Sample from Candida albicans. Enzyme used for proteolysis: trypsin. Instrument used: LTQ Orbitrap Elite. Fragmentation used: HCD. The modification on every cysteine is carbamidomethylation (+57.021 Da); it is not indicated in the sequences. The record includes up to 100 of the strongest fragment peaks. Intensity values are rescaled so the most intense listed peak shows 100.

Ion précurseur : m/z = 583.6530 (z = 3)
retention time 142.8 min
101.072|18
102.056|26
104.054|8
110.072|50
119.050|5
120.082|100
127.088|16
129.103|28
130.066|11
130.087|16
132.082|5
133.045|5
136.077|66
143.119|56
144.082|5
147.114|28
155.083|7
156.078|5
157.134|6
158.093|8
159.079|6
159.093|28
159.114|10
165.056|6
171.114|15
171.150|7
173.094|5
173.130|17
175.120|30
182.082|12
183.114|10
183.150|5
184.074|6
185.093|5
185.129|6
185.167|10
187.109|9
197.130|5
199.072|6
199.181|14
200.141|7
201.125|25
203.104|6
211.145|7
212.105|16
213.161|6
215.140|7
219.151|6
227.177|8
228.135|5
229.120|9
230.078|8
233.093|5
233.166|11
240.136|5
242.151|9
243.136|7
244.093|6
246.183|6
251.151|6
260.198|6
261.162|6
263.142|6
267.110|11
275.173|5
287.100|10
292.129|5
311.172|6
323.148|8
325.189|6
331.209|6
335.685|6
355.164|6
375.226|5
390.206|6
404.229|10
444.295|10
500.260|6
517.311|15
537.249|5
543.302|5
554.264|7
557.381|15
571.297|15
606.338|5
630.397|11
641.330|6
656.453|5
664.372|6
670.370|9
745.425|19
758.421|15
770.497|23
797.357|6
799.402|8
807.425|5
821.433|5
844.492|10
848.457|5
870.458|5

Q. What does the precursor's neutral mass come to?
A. 1747.937 Da, where the mass equals 3 times (m/z − 1.00728).

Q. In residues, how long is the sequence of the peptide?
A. 15 residues in total.

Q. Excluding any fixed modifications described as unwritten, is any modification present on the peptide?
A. No modification to report.

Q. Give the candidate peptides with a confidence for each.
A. GIANHLIEFLEHEVK
Probability correct: 0.99

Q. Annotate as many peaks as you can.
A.
m/z 102.056: Imm-E
m/z 110.072: Imm-H
m/z 120.082: Imm-F
m/z 129.103: y(1)-H2O
m/z 130.087: y(1)-NH3
m/z 143.119: a(2)
m/z 147.114: y(1)
m/z 171.114: b(2)
m/z 242.151: b(3)
m/z 246.183: y(2)
m/z 323.148: internal-ANH
m/z 375.226: y(3)
m/z 390.206: internal-IEF
m/z 606.338: b(6)
m/z 641.330: y(5)

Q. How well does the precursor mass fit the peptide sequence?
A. Calculated m/z 583.6492 implies an error of +6.5 ppm.

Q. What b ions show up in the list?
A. b2, b3 and b6.

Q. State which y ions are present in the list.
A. y1, y2, y3 and y5.

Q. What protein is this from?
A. Acetyl-CoA hydrolase (ACH1, P83773), residues 247 to 261.